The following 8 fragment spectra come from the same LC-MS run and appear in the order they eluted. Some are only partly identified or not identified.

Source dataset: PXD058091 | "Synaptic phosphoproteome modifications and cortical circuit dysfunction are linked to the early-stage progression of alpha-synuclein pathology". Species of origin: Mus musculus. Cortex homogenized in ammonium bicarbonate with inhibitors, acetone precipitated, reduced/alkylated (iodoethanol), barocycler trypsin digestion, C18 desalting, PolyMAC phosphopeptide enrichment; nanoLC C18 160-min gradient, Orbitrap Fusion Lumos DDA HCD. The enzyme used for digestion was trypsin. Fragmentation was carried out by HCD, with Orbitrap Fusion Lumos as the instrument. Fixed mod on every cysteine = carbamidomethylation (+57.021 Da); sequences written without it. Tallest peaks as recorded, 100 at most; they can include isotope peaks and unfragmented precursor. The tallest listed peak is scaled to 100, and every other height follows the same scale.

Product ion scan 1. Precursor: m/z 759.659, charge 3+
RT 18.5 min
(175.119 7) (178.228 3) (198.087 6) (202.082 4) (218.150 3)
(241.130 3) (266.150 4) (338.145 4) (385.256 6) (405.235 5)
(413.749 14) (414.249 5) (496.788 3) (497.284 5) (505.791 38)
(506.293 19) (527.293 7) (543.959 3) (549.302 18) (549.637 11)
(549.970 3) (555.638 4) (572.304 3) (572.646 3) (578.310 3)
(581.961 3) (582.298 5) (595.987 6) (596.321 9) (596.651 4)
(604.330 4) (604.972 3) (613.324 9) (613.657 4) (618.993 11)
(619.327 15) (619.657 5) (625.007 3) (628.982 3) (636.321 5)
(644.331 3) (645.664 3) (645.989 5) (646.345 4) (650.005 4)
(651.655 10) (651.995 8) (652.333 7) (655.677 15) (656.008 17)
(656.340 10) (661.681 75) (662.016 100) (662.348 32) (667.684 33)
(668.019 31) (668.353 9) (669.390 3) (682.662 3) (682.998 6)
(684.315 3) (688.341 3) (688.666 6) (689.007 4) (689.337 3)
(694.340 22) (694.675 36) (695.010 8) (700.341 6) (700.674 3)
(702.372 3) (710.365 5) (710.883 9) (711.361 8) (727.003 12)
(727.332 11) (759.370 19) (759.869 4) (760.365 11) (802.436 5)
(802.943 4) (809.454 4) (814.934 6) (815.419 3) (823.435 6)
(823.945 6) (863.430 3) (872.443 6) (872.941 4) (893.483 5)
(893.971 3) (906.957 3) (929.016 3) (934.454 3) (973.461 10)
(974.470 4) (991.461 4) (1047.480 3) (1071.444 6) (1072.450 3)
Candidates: no peptide assigned

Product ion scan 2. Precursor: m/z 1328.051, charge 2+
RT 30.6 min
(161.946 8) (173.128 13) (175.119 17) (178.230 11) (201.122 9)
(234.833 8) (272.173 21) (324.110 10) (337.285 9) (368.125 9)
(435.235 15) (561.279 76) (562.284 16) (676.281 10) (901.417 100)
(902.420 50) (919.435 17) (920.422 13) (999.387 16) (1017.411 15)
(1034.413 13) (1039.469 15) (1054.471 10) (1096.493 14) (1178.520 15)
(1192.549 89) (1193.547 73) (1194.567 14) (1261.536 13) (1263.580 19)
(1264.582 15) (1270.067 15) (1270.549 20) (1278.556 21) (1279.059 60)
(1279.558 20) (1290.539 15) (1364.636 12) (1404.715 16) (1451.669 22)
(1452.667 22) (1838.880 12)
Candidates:
* TVMSGENADEASTAPGHPQDGS(ph)YPR at M+1 90%
Peak labels: y8-H3PO4 at 901.417 | y11-H3PO4 at 1192.549 | y5-H3PO4 at 561.279 | y11-H3PO4 13C at 1193.547 | precursor-H3PO4 2+ 13C at 1279.059 | y8-H3PO4 13C at 902.420 | y14-H3PO4 at 1451.669 | y14-H3PO4 13C at 1452.667 | precursor-H3PO4 2+ at 1278.556 | y2 at 272.173 | precursor-H3PO4 2+ 13C2 at 1279.558 | y12-H3PO4 at 1263.580 | y1 at 175.119 | y8 at 999.387 | y5-H3PO4 13C at 562.284 | y12-H3PO4 13C at 1264.582 | y3 at 435.235 | y11 at 1290.539 | y23-H3PO4 2+ at 1178.520 | a2 at 173.128 | b10 at 1034.413 | y13-H3PO4 at 1364.636 | b2 at 201.122

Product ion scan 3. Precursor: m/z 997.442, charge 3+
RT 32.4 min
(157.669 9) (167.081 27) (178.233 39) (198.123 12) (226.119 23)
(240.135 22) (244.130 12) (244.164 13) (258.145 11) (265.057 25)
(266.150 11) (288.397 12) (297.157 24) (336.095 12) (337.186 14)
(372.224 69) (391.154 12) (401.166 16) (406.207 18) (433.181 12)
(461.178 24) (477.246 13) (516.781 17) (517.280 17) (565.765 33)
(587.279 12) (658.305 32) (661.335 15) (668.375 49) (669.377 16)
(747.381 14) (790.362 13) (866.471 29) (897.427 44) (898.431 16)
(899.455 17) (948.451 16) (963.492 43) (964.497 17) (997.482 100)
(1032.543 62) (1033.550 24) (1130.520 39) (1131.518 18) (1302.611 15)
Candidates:
* AAEEKEPAAPAS(ph)PAPS(ph)PVPS(ph)PTPAQPQK 80%
Peak labels: y3 at 372.224 | y10-H3PO4 at 1032.543 | y6 at 668.375 | b9 at 897.427 | y10 at 1130.520 | y10 2+ at 565.765 | b6 at 658.305 | y8 at 866.471 | internal S(ph)P at 265.057 | internal PAQ at 297.157 | internal PS(ph)PV at 461.178 | y10-H3PO4 13C at 1033.550 | internal QP at 226.119 | internal PAA at 240.135 | y10 13C at 1131.518 | y10-H3PO4 2+ 13C at 517.280 | y10-H3PO4 2+ at 516.781 | y6 13C at 669.377 | b9 13C at 898.431 | b4 at 401.166 | internal PAAP at 337.186 | internal PAS(ph) at 336.095 | a3 at 244.130 | internal QP-CO at 198.123 | y2-NH3 at 258.145 | internal PAP at 266.150

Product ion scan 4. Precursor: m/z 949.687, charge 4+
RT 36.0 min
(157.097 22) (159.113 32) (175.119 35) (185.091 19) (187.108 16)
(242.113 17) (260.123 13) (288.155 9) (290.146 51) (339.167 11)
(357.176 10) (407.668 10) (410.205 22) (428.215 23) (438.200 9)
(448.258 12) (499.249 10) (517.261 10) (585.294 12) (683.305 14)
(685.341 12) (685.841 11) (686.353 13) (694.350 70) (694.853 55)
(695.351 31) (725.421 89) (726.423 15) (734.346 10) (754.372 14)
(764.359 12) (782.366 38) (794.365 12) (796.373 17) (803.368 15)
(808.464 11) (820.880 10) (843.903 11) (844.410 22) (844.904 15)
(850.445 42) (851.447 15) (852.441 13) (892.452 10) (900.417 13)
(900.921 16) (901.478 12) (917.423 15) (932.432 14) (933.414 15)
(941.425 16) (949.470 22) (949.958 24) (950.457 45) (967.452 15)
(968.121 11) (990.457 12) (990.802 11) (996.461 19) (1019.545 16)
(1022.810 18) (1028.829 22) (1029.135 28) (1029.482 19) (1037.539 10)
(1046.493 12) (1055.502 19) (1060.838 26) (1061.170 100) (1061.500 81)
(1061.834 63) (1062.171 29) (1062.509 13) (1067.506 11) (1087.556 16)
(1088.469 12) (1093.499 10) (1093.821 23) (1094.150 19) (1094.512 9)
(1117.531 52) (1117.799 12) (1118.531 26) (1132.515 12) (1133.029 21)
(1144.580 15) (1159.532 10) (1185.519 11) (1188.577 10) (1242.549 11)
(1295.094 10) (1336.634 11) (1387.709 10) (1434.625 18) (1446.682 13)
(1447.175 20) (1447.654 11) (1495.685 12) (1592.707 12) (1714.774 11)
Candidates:
* SVTSAAPPS(ph)PATTHQHSLEEPSN(deam)GIRESAPSGKDDR at M+1 90%
Peak labels: y13 2+ at 694.350 | y13 2+ 13C at 694.853 | y2 at 290.146 | y1 at 175.119 | a2 at 159.113 | y13 2+ 13C2 at 695.351 | b5-H2O at 428.215 | y16 2+ 13C at 844.410 | y21-NH3 2+ at 1133.029 | internal PSG at 242.113 | b2 at 187.108 | y16 2+ 13C2 at 844.904 | b18-NH3 2+ at 917.423 | y9 at 932.432 | internal TSA at 260.123 | y13-H2O 2+ at 685.341 | y21-H2O 2+ at 1132.515 | b19 2+ at 990.457 | y6 2+ at 339.167 | y13-H2O 2+ 13C at 685.841 | y16 2+ at 843.903 | y30 3+ at 1093.499 | b6-H2O at 499.249 | y13 at 1387.709 | b6 at 517.261 | b4-H2O at 357.176 | b3 at 288.155

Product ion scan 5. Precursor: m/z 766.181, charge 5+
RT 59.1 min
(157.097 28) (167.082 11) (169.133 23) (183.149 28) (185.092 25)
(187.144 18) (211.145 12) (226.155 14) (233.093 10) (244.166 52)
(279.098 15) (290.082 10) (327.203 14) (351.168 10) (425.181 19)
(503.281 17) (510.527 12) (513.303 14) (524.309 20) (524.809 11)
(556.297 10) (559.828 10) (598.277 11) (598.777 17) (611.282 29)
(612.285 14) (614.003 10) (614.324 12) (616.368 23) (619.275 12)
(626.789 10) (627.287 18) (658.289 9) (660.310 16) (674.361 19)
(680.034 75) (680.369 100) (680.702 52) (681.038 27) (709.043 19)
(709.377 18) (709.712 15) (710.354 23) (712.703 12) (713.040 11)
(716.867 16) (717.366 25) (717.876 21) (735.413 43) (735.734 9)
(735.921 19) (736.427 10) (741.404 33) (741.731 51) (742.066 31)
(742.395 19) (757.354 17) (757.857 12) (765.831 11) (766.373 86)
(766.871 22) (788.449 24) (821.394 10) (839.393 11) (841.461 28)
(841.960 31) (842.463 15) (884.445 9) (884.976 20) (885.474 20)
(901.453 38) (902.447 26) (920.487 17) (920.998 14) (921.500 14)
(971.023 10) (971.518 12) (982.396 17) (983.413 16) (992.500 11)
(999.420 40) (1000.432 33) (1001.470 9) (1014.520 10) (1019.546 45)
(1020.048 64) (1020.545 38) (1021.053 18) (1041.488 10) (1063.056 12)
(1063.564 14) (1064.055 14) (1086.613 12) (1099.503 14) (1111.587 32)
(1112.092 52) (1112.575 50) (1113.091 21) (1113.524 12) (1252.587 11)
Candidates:
* IAKT(ph)PSPPEEPSPLPSPTAS(ph)PN(deam)HTLAPASPAPVRPR at M+1 50%
Peak labels: y14 2+ at 735.413 | y16 2+ 13C at 841.960 | y16 2+ at 841.461 | y12 2+ at 616.368 | y10 2+ at 524.309 | y14 2+ 13C at 735.921 | b7-H2O at 757.354 | b6-H2O at 660.310 | y16 2+ 13C2 at 842.463 | y10 2+ 13C at 524.809 | y11 2+ at 559.828 | y14 2+ 13C2 at 736.427 | b9 at 1001.470

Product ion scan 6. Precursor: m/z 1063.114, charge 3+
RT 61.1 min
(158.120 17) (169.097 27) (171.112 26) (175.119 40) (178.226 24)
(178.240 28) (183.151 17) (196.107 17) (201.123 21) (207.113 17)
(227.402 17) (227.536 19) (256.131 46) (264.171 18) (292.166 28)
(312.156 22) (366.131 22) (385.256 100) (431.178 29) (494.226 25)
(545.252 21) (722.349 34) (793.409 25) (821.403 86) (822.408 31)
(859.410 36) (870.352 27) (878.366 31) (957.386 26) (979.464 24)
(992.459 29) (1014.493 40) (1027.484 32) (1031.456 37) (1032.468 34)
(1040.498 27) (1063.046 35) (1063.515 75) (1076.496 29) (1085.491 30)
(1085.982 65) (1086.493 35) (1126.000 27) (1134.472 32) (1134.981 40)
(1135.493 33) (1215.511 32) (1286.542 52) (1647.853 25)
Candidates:
* KYSDVEVPASVTGHSFAS(ph)DGDSGTCS(ph)PLR at M+1 50%
* KYSDVEVPASVTGHS(ph)FASDGDSGTCS(ph)PLR at M+1 20%
* KYSDVEVPAS(ph)VTGHSFASDGDSGTCS(ph)PLR at M+1 5%
Peak labels, assuming the first: y3 at 385.256 | b7 at 821.403 | internal PAS at 256.131 | y22-H3PO4 2+ 13C at 1134.981 | y1 at 175.119 | y10-H3PO4 at 1031.456 | y8-H3PO4 at 859.410 | y10-H3PO4 13C at 1032.468 | y22-H3PO4 2+ at 1134.472 | b7 13C at 822.408 | internal SDVE at 431.178 | b2 at 292.166 | y7 at 870.352 | y8 at 957.386 | a7 at 793.409 | b4 at 494.226 | internal YSD at 366.131 | a2 at 264.171

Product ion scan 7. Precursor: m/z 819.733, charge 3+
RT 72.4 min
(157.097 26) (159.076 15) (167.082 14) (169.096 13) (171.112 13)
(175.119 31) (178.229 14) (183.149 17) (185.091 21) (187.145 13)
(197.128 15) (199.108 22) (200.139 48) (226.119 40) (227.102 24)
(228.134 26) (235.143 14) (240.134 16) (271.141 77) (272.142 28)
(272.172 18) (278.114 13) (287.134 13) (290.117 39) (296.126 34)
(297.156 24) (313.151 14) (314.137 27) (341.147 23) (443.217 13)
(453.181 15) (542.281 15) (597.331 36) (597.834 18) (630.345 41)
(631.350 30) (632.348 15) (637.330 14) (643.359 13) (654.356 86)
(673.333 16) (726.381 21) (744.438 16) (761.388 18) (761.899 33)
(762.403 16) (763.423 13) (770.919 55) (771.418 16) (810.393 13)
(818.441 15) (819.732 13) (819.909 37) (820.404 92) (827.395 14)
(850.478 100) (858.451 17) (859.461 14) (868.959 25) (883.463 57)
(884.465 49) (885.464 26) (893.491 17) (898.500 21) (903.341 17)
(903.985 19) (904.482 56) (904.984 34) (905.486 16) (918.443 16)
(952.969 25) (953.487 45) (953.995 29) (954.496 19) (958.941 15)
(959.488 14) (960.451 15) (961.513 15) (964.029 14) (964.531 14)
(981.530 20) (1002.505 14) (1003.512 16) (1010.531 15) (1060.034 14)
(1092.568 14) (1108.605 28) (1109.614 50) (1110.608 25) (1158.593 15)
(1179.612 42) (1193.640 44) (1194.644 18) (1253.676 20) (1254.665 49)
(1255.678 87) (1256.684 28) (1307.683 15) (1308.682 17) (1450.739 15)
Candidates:
* TGMYVATLAGSQS(ph)PKPLMVHMR at M+2 80%
* TGMYVATLAGS(ph)QSPKPLMVHMR at M+2 5%
Peak labels, assuming the first: y7 at 883.463 | y9 13C at 1109.614 | y7 13C at 884.465 | b3 at 290.117 | y1 at 175.119 | y9 at 1108.605 | y7 13C2 at 885.464 | y9 13C2 at 1110.608 | y5 at 673.333 | b4 at 453.181 | b2 at 159.076 | y4 at 542.281 | y3 at 443.217

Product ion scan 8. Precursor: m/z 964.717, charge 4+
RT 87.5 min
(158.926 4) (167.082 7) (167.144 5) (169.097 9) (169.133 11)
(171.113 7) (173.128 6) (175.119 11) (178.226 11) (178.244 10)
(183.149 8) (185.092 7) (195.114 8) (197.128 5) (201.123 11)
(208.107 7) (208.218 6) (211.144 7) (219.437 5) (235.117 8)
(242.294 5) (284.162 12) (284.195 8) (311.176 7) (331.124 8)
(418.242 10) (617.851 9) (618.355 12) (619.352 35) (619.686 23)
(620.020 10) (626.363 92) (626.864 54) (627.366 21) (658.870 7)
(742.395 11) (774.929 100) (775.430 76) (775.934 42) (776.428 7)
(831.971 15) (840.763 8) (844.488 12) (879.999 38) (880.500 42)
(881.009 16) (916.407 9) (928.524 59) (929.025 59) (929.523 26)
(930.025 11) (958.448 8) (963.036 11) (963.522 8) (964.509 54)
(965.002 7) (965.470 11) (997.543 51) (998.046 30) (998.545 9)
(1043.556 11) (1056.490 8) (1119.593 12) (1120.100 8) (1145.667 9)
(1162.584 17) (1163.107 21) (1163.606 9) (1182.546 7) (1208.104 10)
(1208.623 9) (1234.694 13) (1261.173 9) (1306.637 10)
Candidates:
* GLLSQN(deam)GSFGPSPVSGGECS(ph)PPLPAEPPGRPLSATLSR at M+1 80%
Peak labels: y15 2+ at 774.929 | y12 2+ at 626.363 | y15 2+ 13C at 775.430 | y18 2+ at 928.524 | y18 2+ 13C at 929.025 | y12 2+ 13C at 626.864 | y15 2+ 13C2 at 775.934 | y17 2+ 13C at 880.500 | y17 2+ at 879.999 | y18 3+ at 619.352 | y18 2+ 13C2 at 929.523 | y18 3+ 13C at 619.686 | y12 2+ 13C2 at 627.366 | y17 2+ 13C2 at 881.009 | y12-NH3 at 1234.694 | y12-NH3 2+ 13C at 618.355 | internal SPV at 284.162 | y8 at 844.488 | y18 2+ 13C3 at 930.025 | internal LS at 201.123 | internal PV-CO at 169.133 | y19-H3PO4 2+ at 963.036 | y1 at 175.119 | y24-H3PO4 2+ at 1208.104 | y18 3+ 13C2 at 620.020 | y25 2+ at 1306.637 | y12-NH3 2+ at 617.851 | internal PA at 169.097 | internal PL-CO at 183.149 | b3 at 284.195 | internal SQN(deam) at 331.124 | internal PP at 195.114 | y15 2+ 13C3 at 776.428 | internal PS-H2O at 167.082 | internal PS at 185.092 | b2 at 171.113 | internal PL at 211.144 | internal LS-CO at 173.128 | internal PV at 197.128